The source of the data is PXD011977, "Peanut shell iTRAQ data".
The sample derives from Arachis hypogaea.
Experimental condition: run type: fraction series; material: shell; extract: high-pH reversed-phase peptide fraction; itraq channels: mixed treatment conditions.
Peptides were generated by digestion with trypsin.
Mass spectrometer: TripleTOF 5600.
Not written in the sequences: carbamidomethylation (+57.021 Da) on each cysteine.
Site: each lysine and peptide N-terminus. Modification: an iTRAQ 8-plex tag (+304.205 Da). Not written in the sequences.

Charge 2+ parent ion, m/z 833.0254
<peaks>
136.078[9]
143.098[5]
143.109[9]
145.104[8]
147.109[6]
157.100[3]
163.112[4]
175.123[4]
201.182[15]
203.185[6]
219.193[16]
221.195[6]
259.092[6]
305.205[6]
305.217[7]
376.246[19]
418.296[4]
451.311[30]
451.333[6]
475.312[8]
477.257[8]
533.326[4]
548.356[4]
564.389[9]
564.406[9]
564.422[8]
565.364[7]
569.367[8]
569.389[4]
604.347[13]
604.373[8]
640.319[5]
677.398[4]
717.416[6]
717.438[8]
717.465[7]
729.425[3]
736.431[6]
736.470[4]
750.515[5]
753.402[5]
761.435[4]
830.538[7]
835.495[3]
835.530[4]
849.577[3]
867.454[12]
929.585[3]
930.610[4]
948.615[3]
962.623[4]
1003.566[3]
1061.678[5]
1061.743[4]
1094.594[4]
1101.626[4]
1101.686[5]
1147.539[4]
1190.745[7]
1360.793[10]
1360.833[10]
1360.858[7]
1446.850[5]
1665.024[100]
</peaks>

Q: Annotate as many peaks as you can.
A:
* 451.311 = y1+
* 564.406 = y2+
* 736.431 = y4+
* 835.530 = y5+
* 948.615 = y6+
* 1061.678 = y7+
* 1190.745 = y8+
* 376.246 = b1+
* 475.312 = b2+
* 604.347 = b3+
* 717.438 = b4+
* 830.538 = b5+
* 929.585 = b6+
* 1101.626 = b8+
* 930.610 = y6-H2O+
* 1665.024 = p+

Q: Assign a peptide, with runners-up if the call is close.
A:
#1 AVEILVGDLK [high]

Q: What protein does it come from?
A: CTLH domain-containing protein (Ahy_B06g080976, A0A444YJL3), residues 93 to 102; the same sequence is also encoded elsewhere (other genes: 1).

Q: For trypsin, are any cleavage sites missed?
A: None.